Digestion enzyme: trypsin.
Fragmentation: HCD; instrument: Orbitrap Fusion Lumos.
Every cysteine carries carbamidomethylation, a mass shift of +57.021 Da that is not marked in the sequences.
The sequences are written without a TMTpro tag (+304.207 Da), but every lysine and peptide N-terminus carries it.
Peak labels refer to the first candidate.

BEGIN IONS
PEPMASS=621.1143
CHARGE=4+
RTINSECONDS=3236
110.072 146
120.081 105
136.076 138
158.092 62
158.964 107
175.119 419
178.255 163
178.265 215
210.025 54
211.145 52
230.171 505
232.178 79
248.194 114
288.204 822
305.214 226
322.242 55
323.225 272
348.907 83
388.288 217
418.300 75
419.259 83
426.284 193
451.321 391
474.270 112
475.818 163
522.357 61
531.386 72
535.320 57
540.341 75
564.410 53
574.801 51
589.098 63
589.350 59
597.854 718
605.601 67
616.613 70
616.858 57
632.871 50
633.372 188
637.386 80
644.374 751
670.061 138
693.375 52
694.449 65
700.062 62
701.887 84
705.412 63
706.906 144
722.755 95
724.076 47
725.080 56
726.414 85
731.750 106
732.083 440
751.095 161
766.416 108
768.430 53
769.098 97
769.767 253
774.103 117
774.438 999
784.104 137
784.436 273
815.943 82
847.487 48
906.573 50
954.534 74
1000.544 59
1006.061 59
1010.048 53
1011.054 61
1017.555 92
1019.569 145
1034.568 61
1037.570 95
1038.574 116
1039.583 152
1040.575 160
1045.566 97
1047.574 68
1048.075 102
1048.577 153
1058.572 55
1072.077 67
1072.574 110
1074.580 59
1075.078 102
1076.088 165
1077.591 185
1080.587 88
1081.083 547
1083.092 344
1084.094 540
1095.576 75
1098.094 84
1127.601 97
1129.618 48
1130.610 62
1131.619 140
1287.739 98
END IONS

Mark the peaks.
120.081	F immonium
136.076	Y immonium
158.092	y1-NH3
175.119	y1
288.204	y2
305.214	tag ion
419.259	b1
426.284	b2(2+)
474.270	y4
475.818	b3(2+)
535.320	y6(2+)
540.341	b4(2+)
597.854	b5(2+)
616.613	parent-H2O(4+)
616.858	parent-NH3(4+)
633.372	b6(2+)
644.374	y8(2+)
670.061	b9(3+)
693.375	y9-NH3(2+)
701.887	y9(2+)
706.906	b7(2+)
732.083	b11(3+)
815.943	y11(2+)
906.573	y5
1287.739	y8

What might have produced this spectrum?
NKVEDAFYKGELR (confident, 99%)

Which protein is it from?
Mitochondrial transcription rescue factor 1 (Mtres1, Q9CQF4), residues 157 to 169.

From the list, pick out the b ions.
b1, b2, b3, b4, b5, b6, b7, b9 and b11.

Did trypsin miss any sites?
After K2 and K9; 2 in total.